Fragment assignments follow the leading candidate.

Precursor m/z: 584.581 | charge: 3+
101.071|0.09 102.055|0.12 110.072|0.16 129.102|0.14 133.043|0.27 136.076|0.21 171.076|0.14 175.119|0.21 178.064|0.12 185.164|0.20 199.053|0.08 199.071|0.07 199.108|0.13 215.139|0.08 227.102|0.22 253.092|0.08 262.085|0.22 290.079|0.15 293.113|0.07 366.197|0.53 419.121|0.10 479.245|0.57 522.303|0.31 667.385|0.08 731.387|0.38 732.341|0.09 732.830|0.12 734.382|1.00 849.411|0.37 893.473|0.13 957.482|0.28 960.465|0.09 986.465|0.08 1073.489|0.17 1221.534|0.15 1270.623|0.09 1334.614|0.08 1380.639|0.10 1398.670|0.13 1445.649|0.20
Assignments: 102.055 is imm. E, 110.072 is imm. H, 133.043 is a1, 136.076 is imm. Y, 175.119 is y1, 253.092 is internal HD, 262.085 is a2, 290.079 is b2, 419.121 is b3, 522.303 is y4, 734.382 is y6, 849.411 is y7, 986.465 is y8, 1073.489 is y9, 1398.670 is y12-CH4SO, 1445.649 is y12-NH3
Candidates:
  C[+57.0215]EELM[+15.9949]SHDPDYAIR [99%]
Mods: carbamidomethylation on C1 and oxidation on M5; Share of listed intensity explained: 48%; Precursor neutral mass: 1750.721 Da

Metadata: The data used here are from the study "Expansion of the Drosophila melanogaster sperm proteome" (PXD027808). Species: Drosophila melanogaster. enzyme=trypsin. Mass spectrometer: Q Exactive.